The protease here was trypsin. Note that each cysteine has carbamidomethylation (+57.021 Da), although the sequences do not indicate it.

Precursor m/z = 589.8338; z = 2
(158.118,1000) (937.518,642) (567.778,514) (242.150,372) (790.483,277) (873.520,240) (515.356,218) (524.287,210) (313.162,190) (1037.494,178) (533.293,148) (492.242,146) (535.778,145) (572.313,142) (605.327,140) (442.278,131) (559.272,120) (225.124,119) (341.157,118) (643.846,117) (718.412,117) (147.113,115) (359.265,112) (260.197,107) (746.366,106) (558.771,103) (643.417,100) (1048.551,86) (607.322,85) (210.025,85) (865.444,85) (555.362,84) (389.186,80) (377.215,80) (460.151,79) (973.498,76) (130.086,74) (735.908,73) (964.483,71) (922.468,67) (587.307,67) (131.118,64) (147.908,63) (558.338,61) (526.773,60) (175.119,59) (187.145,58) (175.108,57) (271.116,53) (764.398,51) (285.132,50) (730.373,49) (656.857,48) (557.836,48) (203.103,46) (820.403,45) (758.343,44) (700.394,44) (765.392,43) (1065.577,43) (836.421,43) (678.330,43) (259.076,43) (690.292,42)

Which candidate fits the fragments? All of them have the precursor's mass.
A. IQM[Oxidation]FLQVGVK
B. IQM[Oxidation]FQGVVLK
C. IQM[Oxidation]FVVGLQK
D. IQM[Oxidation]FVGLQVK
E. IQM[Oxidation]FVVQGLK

It is B, IQM[Oxidation]FQGVVLK. Matched ions (b and y): 8 for A, 12 for B, 8 for C, 8 for D and 9 for E.

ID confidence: 0.99
Fragment assignments: {"y1-NH3": 130.09, "y1": 147.11, "b2-NH3": 225.12, "b2": 242.15, "y2": 260.20, "y3": 359.27, "b3": 389.19, "y5": 515.36, "y9++": 533.29, "p-CH4SO++": 557.84, "p-CH4SO++ isotope": 558.34, "y6": 643.42, "y7": 790.48, "b7": 820.40, "y8-CH4SO": 873.52, "y8": 937.52, "y9-NH3": 1048.55, "y9": 1065.58}